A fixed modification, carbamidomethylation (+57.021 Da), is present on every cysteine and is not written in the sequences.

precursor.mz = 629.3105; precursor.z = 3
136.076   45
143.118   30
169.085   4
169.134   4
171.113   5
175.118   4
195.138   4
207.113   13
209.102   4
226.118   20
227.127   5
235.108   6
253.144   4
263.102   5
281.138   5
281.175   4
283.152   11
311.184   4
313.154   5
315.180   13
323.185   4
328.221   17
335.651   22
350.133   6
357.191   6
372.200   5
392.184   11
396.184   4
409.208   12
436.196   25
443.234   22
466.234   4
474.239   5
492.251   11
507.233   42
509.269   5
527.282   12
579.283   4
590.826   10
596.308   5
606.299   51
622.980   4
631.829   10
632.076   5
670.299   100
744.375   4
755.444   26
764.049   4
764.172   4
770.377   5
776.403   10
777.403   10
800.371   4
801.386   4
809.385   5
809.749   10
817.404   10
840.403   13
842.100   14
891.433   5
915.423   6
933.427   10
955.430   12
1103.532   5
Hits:
* GLPQSTISFDGIYANM(ox)R: 0.99
Modified residues: oxidation on M16; Formula: C82H128N22O27S; Monoisotopic mass: 1884.9040 Da; Precursor mass error: +3.0 ppm; Protein: Ataxin-2 (ATXN2, Q99700); Order not shown by the fragments: G1-L2, P3-F9, N15-M16
Matched peaks: imm(Y) 136.076 | a2 143.118 | b2 171.113 | y1 175.118 | SF-CO internal 207.113 | PQ internal 226.118 | SF internal 235.108 | FD internal 263.102 | y5++ 335.651 | SFD internal 350.133 | y3-CH4SO 372.200 | y3 436.196 | y4-CH4SO 443.234 | b5-NH3 466.234 | y4 507.233 | PQSTI internal 527.282 | y5-CH4SO 606.299 | y5 670.299 | y7-CH4SO 776.403 | y7 840.403 | y8-CH4SO 891.433 | y8 955.430 | b11 1103.532

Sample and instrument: Material from Homo sapiens was analysed. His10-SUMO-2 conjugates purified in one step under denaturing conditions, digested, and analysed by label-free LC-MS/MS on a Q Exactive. Experimental condition: strain: U2OS; extract: His10-SUMO-2 conjugate purification (denaturing). The protease here was trypsin. Fragmented using HCD.